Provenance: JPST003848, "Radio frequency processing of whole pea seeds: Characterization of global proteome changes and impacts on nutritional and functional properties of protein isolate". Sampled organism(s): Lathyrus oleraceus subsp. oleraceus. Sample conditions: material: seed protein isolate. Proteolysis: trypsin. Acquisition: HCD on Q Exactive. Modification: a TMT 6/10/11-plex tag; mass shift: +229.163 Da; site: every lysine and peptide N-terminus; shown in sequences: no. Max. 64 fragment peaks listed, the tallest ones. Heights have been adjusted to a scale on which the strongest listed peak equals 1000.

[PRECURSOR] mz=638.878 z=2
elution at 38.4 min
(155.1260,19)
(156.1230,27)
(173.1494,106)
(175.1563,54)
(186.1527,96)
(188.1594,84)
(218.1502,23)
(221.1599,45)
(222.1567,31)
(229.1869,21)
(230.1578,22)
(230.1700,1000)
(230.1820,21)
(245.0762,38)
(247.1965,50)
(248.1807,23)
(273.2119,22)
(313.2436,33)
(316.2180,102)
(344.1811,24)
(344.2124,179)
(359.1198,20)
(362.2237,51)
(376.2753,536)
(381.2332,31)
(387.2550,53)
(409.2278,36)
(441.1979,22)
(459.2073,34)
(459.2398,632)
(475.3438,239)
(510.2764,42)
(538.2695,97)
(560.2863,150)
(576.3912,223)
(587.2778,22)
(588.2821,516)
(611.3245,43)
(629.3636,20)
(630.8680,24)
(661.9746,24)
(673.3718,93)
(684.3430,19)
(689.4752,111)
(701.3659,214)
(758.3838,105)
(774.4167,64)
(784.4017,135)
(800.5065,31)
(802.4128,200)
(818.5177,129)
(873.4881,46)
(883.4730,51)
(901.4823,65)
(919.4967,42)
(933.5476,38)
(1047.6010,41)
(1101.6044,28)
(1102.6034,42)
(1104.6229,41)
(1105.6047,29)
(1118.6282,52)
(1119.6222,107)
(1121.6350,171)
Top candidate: NDELTVK
Assignment confidence: very high
Calculated monoisotopic mass: 1275.7440 Da; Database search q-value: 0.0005
Labelled peaks: {"230.1700": "tag ion", "459.2398": "b(2)", "376.2753": "y(1)", "588.2821": "b(3)", "475.3438": "y(2)", "576.3912": "y(3)", "701.3659": "b(4)", "802.4128": "b(5)", "344.2124": "b(1)", "560.2863": "a(3)", "784.4017": "b(5)-H2O", "818.5177": "y(5)", "689.4752": "y(4)", "316.2180": "a(1)", "673.3718": "a(4)", "901.4823": "b(6)", "774.4167": "a(5)", "883.4730": "b(6)-H2O", "873.4881": "a(6)", "933.5476": "y(6)", "245.0762": "internal-DE", "459.2073": "internal-DELT", "800.5065": "y(5)-H2O", "344.1811": "internal-ELT", "684.3430": "b(4)-NH3"}